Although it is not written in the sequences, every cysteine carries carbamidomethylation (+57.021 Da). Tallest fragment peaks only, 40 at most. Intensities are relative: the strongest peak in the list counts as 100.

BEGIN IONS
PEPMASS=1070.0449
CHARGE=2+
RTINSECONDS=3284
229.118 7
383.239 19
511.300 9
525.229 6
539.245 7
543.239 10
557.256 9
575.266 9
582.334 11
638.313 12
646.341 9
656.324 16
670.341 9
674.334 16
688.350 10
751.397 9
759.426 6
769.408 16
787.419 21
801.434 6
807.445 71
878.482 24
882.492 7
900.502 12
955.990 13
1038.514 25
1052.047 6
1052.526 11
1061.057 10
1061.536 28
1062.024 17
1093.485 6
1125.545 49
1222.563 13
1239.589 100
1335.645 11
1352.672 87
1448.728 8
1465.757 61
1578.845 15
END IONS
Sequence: VEGSSTLLLNSCAPQAQHVK
Match confidence: 99%
Modified residues: only the fixed ones
Molecular formula: C90H151N27O31S
Theoretical neutral mass: 2138.0790 Da
Intensity explained: 84%
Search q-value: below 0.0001
Order not shown by the fragments: V1-E2, G3-T6, P14-Q15, H18-K20
Peak assignments:
- b2, 229.118
- y3, 383.239
- y4, 511.300
- b6-H2O, 543.239
- y5, 582.334
- a7, 646.341
- b7-H2O, 656.324
- b7, 674.334
- a8, 759.426
- b8-H2O, 769.408
- b8, 787.419
- y7, 807.445
- y8, 878.482
- b9-H2O, 882.492
- b9, 900.502
- y18^2, 955.990
- y9, 1038.514
- parent-NH3^2, 1061.536
- y10, 1125.545
- y11-NH3, 1222.563
- y11, 1239.589
- y12-NH3, 1335.645
- y12, 1352.672
- y13-NH3, 1448.728
- y13, 1465.757
- y14, 1578.845

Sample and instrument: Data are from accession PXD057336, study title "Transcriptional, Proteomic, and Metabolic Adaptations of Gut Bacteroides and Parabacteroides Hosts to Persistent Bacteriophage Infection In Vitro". Proteolysis: trypsin. Note that the data were acquired on Orbitrap Exploris 480 with HCD fragmentation.